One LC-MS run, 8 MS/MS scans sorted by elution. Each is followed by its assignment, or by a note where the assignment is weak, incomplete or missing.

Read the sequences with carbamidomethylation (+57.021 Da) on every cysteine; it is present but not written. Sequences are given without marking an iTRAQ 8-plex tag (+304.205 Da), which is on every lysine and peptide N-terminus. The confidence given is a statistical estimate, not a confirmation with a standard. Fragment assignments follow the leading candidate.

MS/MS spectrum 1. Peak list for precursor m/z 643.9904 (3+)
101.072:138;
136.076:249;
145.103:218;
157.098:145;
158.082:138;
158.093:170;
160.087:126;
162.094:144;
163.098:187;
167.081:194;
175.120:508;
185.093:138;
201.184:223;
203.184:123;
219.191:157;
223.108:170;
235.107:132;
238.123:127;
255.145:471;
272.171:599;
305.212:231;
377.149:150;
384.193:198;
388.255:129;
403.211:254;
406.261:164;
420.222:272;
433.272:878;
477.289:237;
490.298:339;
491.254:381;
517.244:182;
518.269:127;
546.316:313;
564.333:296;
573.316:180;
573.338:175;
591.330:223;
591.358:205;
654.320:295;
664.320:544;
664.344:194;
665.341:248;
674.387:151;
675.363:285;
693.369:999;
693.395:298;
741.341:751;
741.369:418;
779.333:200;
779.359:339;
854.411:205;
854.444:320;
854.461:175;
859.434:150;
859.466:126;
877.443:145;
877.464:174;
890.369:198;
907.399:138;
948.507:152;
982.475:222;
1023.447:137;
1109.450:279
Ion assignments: 175.120 y1 +R, 420.222 y4 +STG, 491.254 y5 +A, 654.320 y6 +Y, 741.341 y7 +S, 854.444 y8 +L, 406.261 b1 +T, 477.289 b2 +A, 564.333 b3 +S, 693.369 b4 +E, 877.464 b6 +PS, 948.507 b7 +A, 158.093 y1-NH3, 518.269 y10-H2O++, 546.316 b3-H2O, 675.363 b4-H2O, 859.434 b6-H2O, 101.072 imm. Q, 136.076 imm. Y, 305.212 intact tag
Match: TASEPSAQLSYASTGR (0.90)
Calculated monoisotopic mass: 1928.9746 Da
Residues whose order the peaks leave open: P5-S6, S13-G15

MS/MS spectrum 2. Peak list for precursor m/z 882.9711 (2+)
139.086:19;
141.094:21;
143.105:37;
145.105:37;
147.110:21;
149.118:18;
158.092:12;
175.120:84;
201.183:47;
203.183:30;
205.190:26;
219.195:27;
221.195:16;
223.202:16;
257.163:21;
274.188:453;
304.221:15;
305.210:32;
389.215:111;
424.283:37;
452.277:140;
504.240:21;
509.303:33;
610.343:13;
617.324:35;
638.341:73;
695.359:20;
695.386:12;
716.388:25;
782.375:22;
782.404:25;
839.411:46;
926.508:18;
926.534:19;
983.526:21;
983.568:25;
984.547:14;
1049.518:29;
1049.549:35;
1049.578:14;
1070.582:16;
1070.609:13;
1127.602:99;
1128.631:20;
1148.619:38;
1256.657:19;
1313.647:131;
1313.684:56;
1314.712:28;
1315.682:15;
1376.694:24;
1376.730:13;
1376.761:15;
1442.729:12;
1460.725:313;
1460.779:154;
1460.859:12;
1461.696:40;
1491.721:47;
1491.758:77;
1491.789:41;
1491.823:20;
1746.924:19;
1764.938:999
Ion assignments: 175.120 y1 +R, 274.188 y2 +V, 389.215 y3 +D, 504.240 y4 +D, 617.324 y5 +L, 716.388 y6 +V, 926.534 y8 +PI, 983.568 y9 +G, 1070.582 y10 +S, 1127.602 y11 +G, 1256.657 y12 +E, 1313.684 y13 +G, 452.277 b1 +F, 509.303 b2 +G, 638.341 b3 +E, 695.359 b4 +G, 782.404 b5 +S, 839.411 b6 +G, 1049.549 b8 +PI, 1148.619 b9 +V, 1376.730 b11 +LD, 1491.758 b12 +D, 158.092 y1-NH3, 257.163 y2-NH3, 424.283 a1, 610.343 a3, 1764.938 p, 305.210 intact tag
Match: FGEGSGPIVLDDVR (0.99)
Calculated monoisotopic mass: 1763.9361 Da
Residues whose order the peaks leave open: P7-I8

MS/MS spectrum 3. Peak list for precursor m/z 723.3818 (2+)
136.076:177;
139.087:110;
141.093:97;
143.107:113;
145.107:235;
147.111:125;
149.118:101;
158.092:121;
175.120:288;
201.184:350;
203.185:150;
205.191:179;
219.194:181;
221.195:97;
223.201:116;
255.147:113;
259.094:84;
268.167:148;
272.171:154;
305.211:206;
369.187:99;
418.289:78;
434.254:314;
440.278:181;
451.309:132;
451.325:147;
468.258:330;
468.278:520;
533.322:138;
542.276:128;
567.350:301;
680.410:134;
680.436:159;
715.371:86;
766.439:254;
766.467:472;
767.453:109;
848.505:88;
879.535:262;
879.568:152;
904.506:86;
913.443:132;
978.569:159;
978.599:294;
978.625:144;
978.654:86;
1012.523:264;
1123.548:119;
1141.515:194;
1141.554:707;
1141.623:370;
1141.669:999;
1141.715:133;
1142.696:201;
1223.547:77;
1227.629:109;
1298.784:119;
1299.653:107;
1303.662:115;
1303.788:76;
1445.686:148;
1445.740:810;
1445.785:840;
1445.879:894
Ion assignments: 175.120 y1 +R, 542.276 y4 +FYG, 913.443 y7 +LEE, 1012.523 y8 +V, 434.254 b1 +E, 533.322 b2 +V, 904.506 b5 +LEE, 158.092 y1-NH3, 136.076 imm. Y
Match: EVLEEFYGR (0.90)
Calculated monoisotopic mass: 1444.7505 Da
Residues whose order the peaks leave open: L3-E5, F6-G8

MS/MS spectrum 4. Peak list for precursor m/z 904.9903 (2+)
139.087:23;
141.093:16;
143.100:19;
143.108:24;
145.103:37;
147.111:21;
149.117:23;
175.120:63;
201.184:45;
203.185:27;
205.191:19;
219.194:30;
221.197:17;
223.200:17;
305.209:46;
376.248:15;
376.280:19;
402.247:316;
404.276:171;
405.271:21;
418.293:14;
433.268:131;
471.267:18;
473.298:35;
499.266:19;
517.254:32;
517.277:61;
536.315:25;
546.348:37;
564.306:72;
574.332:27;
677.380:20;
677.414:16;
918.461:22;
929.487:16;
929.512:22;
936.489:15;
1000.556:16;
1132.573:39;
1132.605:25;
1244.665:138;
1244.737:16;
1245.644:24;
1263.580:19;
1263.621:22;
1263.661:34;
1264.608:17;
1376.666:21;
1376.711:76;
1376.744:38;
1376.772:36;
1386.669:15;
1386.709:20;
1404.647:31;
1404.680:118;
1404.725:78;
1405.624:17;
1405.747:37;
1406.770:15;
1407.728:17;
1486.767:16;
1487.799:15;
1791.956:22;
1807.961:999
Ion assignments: 175.120 y1 +R, 574.332 y5, 918.461 y8 +TNE, 1132.605 y10 +TL, 1263.621 y11 +M, 1376.711 y12 +L, 433.268 b1 +Q, 546.348 b2 +L, 677.380 b3 +M, 1245.644 y11-H2O, 405.271 a1, 305.209 intact tag
Match: QLMTLTNELSQAR (0.90)
Calculated monoisotopic mass: 1807.9769 Da
Residues whose order the peaks leave open: T4-L5, T6-E8, L9-A12

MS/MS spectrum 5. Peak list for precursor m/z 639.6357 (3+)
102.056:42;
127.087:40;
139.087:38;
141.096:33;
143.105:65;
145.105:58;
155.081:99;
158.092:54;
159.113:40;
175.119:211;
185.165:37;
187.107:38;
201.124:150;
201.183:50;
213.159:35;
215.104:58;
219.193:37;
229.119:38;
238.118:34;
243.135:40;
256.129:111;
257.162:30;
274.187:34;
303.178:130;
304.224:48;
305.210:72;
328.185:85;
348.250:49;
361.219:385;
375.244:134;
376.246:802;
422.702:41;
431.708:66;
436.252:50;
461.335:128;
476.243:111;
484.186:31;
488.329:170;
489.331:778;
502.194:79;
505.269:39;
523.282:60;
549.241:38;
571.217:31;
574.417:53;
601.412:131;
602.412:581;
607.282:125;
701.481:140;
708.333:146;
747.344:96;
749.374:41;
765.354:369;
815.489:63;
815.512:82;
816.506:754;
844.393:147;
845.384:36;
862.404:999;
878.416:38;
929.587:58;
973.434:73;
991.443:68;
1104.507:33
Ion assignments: 175.119 y1 +R, 303.178 y2 +Q, 549.241 y4 +MD, 436.252 b1 +M, 523.282 b2 +S, 749.374 b4 +PE, 878.416 b5 +E, 158.092 y1-NH3, 505.269 b2-H2O, 102.056 imm. E, 305.210 intact tag
Match: MSPEEFTEIMDQR (0.90)
Calculated monoisotopic mass: 1915.8963 Da
Residues whose order the peaks leave open: P3-E4, F6-I9, M10-D11

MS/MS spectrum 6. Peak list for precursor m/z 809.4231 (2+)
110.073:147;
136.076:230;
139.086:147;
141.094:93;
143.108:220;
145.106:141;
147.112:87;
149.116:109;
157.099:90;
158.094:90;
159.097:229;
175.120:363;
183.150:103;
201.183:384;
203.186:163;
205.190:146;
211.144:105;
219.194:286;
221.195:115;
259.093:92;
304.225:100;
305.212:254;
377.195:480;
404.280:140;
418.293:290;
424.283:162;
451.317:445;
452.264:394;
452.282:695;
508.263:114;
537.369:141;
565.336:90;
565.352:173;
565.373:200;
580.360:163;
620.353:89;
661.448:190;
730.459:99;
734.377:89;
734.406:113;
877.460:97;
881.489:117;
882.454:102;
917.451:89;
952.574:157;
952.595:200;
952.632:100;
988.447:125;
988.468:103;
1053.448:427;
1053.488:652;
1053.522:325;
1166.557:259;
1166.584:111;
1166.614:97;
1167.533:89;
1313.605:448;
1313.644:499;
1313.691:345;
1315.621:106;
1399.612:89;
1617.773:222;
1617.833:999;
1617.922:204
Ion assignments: 175.120 y1 +R, 377.195 y3 +AM, 1053.488 y9, 1166.557 y10 +L, 452.282 b1 +F, 565.373 b2 +L, 158.094 y1-NH3, 424.283 a1, 537.369 a2, 305.212 intact tag
Match: FLPSVFMDAMR (0.90)
Calculated monoisotopic mass: 1616.8362 Da
Residues whose order the peaks leave open: P3-D8, A9-M10

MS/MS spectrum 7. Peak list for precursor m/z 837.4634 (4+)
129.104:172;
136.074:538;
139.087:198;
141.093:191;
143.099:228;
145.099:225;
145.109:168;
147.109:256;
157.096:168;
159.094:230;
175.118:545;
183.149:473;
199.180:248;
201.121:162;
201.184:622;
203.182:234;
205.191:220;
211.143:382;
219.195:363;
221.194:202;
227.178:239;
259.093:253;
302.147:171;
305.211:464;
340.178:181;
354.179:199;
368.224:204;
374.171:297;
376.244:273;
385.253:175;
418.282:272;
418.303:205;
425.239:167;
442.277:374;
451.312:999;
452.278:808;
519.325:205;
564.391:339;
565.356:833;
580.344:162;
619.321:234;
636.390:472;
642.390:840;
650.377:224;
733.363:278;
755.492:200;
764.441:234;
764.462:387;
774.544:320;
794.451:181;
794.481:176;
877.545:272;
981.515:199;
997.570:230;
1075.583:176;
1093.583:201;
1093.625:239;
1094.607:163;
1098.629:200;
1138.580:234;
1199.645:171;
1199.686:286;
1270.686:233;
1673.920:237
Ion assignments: 451.312 y1 +K, 564.391 y2 +L, 774.544 y4 +PL, 650.377 b3 +TLM, 1673.920 p++, 305.211 intact tag
Match: TLMEDSVGVGDLVLLEPLEEEPLLK (0.60)

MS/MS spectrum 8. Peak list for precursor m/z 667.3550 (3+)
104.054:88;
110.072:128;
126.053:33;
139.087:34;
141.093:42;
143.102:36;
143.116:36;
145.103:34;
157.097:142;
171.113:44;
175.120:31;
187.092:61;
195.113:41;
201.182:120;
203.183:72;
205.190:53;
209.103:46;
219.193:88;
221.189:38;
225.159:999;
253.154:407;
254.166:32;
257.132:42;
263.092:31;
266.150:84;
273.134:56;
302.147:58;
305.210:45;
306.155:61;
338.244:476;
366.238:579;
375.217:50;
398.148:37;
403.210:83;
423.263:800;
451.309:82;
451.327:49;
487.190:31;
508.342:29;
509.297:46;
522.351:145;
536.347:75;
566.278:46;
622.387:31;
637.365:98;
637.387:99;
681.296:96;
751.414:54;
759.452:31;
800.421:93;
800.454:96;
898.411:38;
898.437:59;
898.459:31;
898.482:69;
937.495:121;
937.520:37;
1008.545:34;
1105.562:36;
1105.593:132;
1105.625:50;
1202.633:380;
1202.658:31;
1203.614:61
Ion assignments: 175.120 y1 +R, 759.452 y6, 509.297 b2 +GF, 622.387 b3 +L, 898.482 b5 +EF
Match: GFLEFVEDFIQVPR (0.45)

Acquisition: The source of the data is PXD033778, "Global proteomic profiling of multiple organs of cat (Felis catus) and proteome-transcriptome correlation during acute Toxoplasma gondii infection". The sample originates from Felis catus. The sample: time: 7 days post-infection. Proteins were proteolysed with trypsin. MS used: TripleTOF 5600.